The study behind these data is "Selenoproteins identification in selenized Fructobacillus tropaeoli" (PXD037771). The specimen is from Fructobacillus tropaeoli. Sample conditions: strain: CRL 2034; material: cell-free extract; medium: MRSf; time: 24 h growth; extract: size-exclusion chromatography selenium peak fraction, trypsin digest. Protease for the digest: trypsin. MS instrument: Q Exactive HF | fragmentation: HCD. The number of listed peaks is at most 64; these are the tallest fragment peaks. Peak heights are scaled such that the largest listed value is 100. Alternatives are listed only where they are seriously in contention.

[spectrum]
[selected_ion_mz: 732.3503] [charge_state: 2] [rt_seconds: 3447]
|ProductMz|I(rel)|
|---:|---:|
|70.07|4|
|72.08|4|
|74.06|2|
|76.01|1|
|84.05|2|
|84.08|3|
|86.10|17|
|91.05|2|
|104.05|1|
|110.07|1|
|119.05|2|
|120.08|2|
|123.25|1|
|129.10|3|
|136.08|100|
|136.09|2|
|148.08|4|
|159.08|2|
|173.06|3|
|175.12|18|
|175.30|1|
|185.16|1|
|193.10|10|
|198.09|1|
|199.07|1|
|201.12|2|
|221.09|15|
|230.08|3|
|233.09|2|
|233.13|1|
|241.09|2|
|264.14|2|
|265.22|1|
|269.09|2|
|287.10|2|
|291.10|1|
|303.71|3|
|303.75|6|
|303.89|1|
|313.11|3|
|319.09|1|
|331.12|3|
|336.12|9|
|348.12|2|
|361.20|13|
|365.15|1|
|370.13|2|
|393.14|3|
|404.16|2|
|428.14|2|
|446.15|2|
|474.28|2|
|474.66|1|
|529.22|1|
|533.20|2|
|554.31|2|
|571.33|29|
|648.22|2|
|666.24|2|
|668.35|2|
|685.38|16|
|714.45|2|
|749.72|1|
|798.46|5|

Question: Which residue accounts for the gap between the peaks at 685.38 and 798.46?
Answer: Observed 113.08, residue mass 113.08, matched to leucine or isoleucine (L/I).

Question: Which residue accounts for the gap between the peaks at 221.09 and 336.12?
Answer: It works out to 115.03, which fits aspartate (D) (residue mass 115.03).

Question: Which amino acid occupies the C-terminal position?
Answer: Arginine [R].

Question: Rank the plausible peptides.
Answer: YGDGGTDINPLWR
Assignment confidence: 99%
Not ruled out: none

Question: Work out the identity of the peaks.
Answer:
70.07 → immonium P
74.06 → immonium T
86.10 → immonium L/I
136.08 → immonium Y
159.08 → int GT
173.06 → int GD
175.12 → y1+
193.10 → a2+
221.09 → b2+
230.08 → int GDG
287.10 → int GDGG
331.12 → int DGGT
336.12 → b3+
361.20 → y2+
365.15 → a4+
393.14 → b4+
474.28 → y3+
533.20 → b6-H2O+
554.31 → y4-NH3+
571.33 → y4+
666.24 → b7+
668.35 → y5-NH3+
685.38 → y5+
798.46 → y6+

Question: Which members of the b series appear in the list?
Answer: b2, b3, b4 and b7.

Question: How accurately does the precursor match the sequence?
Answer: Since the calculated m/z is 732.3493, the error works out to +1.3 ppm.